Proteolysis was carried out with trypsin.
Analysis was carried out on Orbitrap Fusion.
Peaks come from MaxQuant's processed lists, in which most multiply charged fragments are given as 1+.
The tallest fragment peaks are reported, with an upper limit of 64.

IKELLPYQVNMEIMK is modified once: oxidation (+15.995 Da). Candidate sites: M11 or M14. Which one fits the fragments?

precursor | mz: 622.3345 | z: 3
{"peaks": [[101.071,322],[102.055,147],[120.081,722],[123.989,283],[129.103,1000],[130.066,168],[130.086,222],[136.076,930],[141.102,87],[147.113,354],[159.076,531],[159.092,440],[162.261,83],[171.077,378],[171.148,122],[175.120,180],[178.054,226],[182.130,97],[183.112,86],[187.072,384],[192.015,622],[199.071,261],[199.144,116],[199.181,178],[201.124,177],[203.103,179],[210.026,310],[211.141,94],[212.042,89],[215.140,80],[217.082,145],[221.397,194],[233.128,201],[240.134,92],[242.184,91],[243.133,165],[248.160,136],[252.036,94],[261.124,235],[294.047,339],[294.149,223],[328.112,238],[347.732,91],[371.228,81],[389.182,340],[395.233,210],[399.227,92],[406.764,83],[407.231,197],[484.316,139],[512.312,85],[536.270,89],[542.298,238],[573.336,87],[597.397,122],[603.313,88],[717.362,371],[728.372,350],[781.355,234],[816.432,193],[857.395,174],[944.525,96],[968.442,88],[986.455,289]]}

IKELLPYQVNMEIM[+15.9949]K, modified at M14. Compatible with y_2 at 294.149, y_3 at 407.231 and y_4 at 536.270: M14. Not compatible: M11.

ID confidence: confident, 99%
Assignments:
  147.113 y_1 +K
  294.149 y_2 +M[+15.9949]
  407.231 y_3 +I
  536.270 y_4 +E
  781.355 y_6 +NM
  242.184 b_2 +IK
  371.228 b_3 +E
  484.316 b_4 +L
  597.397 b_5 +L
  347.732 b_6^2+ +P
  129.103 y_1-H2O
  130.086 y_1-NH3
  603.313 y_5-CH4SO
  717.362 y_6-CH4SO
  816.432 y_7-CH4SO
  101.071 imm. Q
  102.055 imm. E
  136.076 imm. Y